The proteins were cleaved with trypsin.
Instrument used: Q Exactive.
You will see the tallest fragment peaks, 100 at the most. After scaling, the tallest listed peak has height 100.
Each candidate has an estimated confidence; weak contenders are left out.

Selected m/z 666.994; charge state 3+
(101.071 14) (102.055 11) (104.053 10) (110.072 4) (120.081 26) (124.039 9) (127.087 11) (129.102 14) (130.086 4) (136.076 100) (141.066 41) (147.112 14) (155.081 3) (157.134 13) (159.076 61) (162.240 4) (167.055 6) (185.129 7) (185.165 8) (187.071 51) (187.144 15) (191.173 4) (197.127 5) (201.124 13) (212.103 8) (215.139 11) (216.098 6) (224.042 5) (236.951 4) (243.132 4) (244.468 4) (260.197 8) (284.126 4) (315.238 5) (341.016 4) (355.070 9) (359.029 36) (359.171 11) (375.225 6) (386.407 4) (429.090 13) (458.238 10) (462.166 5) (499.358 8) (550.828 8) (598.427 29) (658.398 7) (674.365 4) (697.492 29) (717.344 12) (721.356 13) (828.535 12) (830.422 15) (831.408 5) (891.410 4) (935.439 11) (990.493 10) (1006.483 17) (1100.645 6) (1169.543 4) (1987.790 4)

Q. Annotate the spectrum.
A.
mz,ion
147.112,y1 +K
260.197,y2 +I
375.225,y3 +D
721.356,y6 +TNM
935.439,y8 +DV
1006.483,y9 +A
1169.543,y10 +Y
212.103,b2 +NP
359.171,b3 +F
458.238,b4 +V
717.344,b6 +MQ
830.422,b7 +I
129.102,y1-H2O
130.086,y1-NH3
462.166,TNMD internal
101.071,imm Q
104.053,imm M
120.081,imm F
136.076,imm Y

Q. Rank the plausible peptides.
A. {"NPFVMQIYADVTNMDIK": "very high"}

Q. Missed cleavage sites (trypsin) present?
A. No, none.